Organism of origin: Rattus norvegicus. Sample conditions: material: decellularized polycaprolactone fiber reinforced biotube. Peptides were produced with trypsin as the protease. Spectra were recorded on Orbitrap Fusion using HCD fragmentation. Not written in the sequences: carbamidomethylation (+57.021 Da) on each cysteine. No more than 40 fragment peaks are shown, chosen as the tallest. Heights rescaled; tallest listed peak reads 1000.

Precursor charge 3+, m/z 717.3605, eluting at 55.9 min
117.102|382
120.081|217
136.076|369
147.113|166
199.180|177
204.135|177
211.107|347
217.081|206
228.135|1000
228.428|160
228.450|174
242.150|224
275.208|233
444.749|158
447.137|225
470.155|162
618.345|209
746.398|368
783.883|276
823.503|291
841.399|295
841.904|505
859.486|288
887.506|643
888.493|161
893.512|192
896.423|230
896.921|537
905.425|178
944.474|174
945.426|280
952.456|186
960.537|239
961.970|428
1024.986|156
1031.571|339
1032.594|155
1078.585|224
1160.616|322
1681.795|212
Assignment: VQLQN[Deamidated]GDAYEATIQDIDKK, 0.98
Monoisotopic mass: 2149.0539 Da; Mass error: +2.7 ppm; Explained intensity: 60%; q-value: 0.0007; Protein match: Serine protease HTRA3 (Htra3, D3ZA76); Protein's organism: Rattus norvegicus; Neutral mass: 2149.060 Da; Stretches of unproven order: V1-Q2, G6-Y9, D15-D17
Ion assignments: immonium Y 136.076; y1 147.113; b2-NH3 211.107; b2 228.135; int QL 242.150; y2 275.208; y5 618.345; y6 746.398; y14 2+ 783.883; y15 2+ 841.399; y15 2+ iso1 841.904; y7 859.486; y16-H2O 2+ 896.423; y16-NH3 2+ 896.921; y16 2+ 905.425; y8 960.537; y17 2+ 961.970; y9 1031.571; y10 1160.616; y15 1681.795